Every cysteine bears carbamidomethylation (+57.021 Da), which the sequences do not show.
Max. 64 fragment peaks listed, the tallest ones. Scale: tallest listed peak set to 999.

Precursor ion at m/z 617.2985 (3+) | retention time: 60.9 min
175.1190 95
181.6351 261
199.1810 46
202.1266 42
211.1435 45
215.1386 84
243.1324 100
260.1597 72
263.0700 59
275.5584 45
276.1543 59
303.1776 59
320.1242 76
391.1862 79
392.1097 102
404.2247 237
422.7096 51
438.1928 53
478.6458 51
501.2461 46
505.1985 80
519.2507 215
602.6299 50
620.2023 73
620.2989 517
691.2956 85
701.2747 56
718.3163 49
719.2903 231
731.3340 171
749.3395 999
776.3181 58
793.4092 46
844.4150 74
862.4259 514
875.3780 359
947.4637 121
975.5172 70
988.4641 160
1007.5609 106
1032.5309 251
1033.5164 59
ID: DM[Oxidation]ELDVVGLLETDTQR (0.99)
Elemental formula: C76H128N20O31S
Monoisotopic mass: 1848.8775 Da
Precursor mass error: -2.1 ppm
Cleavages seen: 13 of 15
Protein match: Protein CWH43 (CWH43, P25618)
Stretches of unproven order: D1-M2, D5-V6
Peaks accounted for:
175.12  y1
215.14  internal EL-28
243.13  internal EL
263.07  b2
303.18  y2
392.11  b3
404.22  y3
422.71  y7-18^2
501.25  y4-18
505.20  b4
519.25  y4
620.30  y5
691.30  a6
701.27  b6-18
719.29  b6
731.33  y6-18
749.34  y6
844.42  y7-18
862.43  y7
875.38  b8
975.52  y8
988.46  b9
1032.53  y9

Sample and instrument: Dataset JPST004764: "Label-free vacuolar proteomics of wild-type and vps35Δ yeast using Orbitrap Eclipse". The sample was obtained from Saccharomyces cerevisiae. Experimental condition: strain: BY4741; material: isolated vacuoles; genotype: wild type; time: stationary phase. The digest was prepared with trypsin. Instrument: Orbitrap Eclipse (fragmentation by HCD).